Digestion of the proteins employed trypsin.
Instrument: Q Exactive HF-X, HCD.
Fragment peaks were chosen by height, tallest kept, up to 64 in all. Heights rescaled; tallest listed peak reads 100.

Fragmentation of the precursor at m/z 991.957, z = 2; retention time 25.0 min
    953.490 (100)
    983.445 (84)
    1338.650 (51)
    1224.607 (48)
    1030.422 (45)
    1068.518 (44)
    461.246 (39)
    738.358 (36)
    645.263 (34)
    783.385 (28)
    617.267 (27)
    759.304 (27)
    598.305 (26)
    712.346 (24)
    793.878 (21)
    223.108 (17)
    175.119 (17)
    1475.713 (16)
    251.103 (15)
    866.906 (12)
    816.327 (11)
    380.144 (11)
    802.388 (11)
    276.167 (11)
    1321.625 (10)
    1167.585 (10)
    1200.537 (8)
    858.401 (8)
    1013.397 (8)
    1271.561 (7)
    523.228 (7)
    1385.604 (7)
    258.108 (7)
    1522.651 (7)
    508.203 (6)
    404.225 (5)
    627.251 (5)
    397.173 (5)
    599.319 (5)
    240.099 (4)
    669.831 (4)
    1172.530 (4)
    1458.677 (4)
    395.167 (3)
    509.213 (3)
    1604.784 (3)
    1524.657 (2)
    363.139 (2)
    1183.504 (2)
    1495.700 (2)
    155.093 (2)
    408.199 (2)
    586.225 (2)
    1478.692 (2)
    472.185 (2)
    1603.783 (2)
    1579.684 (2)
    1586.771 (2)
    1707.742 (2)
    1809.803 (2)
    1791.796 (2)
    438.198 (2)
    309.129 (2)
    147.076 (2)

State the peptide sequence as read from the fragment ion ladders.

For the precursor at m/z 991.957 in charge state 2+, the neutral mass is 1981.899 Da.

y series, reading in from the C-terminus, initial value water plus a proton (19.018):
y1 175.119: +156.101 = R
y2 276.167: +101.048 = T
y3 404.225: +128.058 = Q
y4 461.246: +57.021 = G
y5 598.305: +137.059 = H
y6 712.346: +114.041 = N
y7 783.385: +71.039 = A
y9 953.490: +170.105 = possibly A + V, or G + L/I (order not shown)
y10 1068.518: +115.028 = D
y11 1167.585: +99.067 = V
y12 1224.607: +57.022 = G
y13 1338.650: +114.043 = N
y14 1475.713: +137.063 = H
Delta mass, final y ion to intact peptide (MH+): 507.19 = an open gap

b series, read from the N-terminus, starting from a proton (1.007):
b2 251.103: +250.096 = possibly C + F, or S + Y (order not shown)
b3 380.144: +129.041 = E
b4 508.203: +128.059 = Q
b5 645.263: +137.060 = H
b6 759.304: +114.041 = N
b7 816.327: +57.023 = G
b9 1030.422: +214.095 = possibly D + V (order not shown)
b11 1200.537: +170.115 = possibly A + V, or G + L/I (order not shown)
b12 1271.561: +71.024 = A
b13 1385.604: +114.043 = N
b15 1579.684: +194.080 = possibly G + H (order not shown)
b16 1707.742: +128.058 = Q
Step from the last b ion to MH+ less water: 257.15 = possibly E + K, or R + T (order not shown)

Reading, N- to C-terminus: [gap 250.096]EQHNGVD[gap 170.115]ANHGQTR (unresolved stretches are given as masses).

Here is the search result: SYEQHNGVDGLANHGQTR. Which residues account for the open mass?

250.096 Da is SY, whose residues add up to 250.095.
170.115 Da is GL, whose residues add up to 170.106.
Its calculated mass is 1981.899 Da, and the precursor gives 1981.899.

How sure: confident
Annotation: y1 at 175.12 | a2 at 223.11 | internal-EQ-H2O at 240.10 | b2 at 251.10 | internal-EQ at 258.11 | y2 at 276.17 | internal-HNG at 309.13 | b3 at 380.14 | internal-EQH at 395.17 | y3 at 404.23 | internal-HNGV at 408.20 | y4 at 461.25 | b4 at 508.20 | internal-EQHN at 509.21 | y5 at 598.31 | a5 at 617.27 | b5-H2O at 627.25 | b5 at 645.26 | y13 2+ at 669.83 | y6 at 712.35 | y14 2+ at 738.36 | b6 at 759.30 | y7 at 783.39 | y15-NH3 2+ at 793.88 | y15 2+ at 802.39 | b7 at 816.33 | y16-NH3 2+ at 858.40 | y16 2+ at 866.91 | y9 at 953.49 | precursor-NH3 2+ at 983.45 | b9-NH3 at 1013.40 | b9 at 1030.42 | y10 at 1068.52 | y11 at 1167.59 | a11 at 1172.53 | b11-NH3 at 1183.50 | b11 at 1200.54 | y12 at 1224.61 | b12 at 1271.56 | y13-NH3 at 1321.63 | y13 at 1338.65 | b13 at 1385.60 | y14-NH3 at 1458.68 | y14 at 1475.71 | b15 at 1579.68 | b16 at 1707.74